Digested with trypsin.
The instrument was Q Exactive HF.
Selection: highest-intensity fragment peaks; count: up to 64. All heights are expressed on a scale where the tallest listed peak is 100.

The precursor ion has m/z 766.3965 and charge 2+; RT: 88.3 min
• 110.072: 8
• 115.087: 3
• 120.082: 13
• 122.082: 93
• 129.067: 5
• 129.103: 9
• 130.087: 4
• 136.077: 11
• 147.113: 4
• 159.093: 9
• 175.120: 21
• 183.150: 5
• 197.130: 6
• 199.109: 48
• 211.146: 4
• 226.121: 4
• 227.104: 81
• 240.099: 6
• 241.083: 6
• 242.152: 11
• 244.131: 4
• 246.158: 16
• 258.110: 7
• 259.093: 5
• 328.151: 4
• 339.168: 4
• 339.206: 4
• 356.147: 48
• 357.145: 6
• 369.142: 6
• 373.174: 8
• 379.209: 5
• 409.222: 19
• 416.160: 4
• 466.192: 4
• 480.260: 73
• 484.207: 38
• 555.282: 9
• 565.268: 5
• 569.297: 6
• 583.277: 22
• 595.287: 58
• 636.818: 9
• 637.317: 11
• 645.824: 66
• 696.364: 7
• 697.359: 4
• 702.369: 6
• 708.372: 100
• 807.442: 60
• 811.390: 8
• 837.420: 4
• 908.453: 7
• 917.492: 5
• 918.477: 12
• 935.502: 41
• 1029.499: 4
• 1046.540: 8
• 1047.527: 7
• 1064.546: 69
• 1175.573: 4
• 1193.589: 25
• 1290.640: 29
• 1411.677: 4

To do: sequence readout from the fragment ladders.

The precursor's neutral mass is 1530.778 Da, given m/z 766.3965 and charge 2+.

y series (read from the C-terminus; start 19.018, water plus a proton):
y1 175.120: +156.102 = R
y2 246.158: +71.038 = A
y3 409.222: +163.064 = Y
y4 480.260: +71.038 = A
y5 595.287: +115.027 = D
y6 708.372: +113.085 = L/I
y7 807.442: +99.070 = V
y8 935.502: +128.060 = Q
y9 1064.546: +129.044 = E
y10 1193.589: +129.043 = E
y11 1290.640: +97.051 = P
Step from the last y ion to MH+: 241.15 = a gap that could be L/I + Q

The b series goes from the N-terminus, and its starting value is a proton (1.007):
b(n) 129.067: +128.060 = a gap that could be Q, or A + G
b(n) 242.152: +113.085 = L/I
b(n) 339.206: +97.054 = P

Reading, N- to C-terminus: <gap 128.060>LPEEQVLDAYAR (unresolved stretches are given as masses). Mass does not tell L from I, so L stands for either.

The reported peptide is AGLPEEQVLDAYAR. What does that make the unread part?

128.060: AG, 128.059 by calculation
Whole peptide: calculated 1530.768 Da, measured 1530.778.

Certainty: high, 99%
Peak labels: 175.120: y1 +R; 246.158: y2 +A; 409.222: y3 +Y; 480.260: y4 +A; 595.287: y5 +D; 708.372: y6 +L; 807.442: y7 +V; 935.502: y8 +Q; 1064.546: y9 +E; 1193.589: y10 +E; 1290.640: y11 +P; 645.824: y11²⁺; 702.369: y12²⁺ +L; 129.067: b2 +AG; 242.152: b3 +L; 339.206: b4 +P; 917.492: y8-H2O; 918.477: y8-NH3; 1046.540: y9-H2O; 1047.527: y9-NH3; 1175.573: y10-H2O; 636.818: y11-H2O²⁺; 637.317: y11-NH3²⁺; 183.150: internal LP-CO; 199.109: internal PE-CO; 211.146: internal LP; 227.104: internal PE; 240.099: internal EQ-H2O; 241.083: internal EE-H2O; 258.110: internal EQ; 259.093: internal EE; 356.147: internal PEE; 484.207: internal PEEQ; 583.277: internal PEEQV; 696.364: internal PEEQVL; 136.077: Imm-Y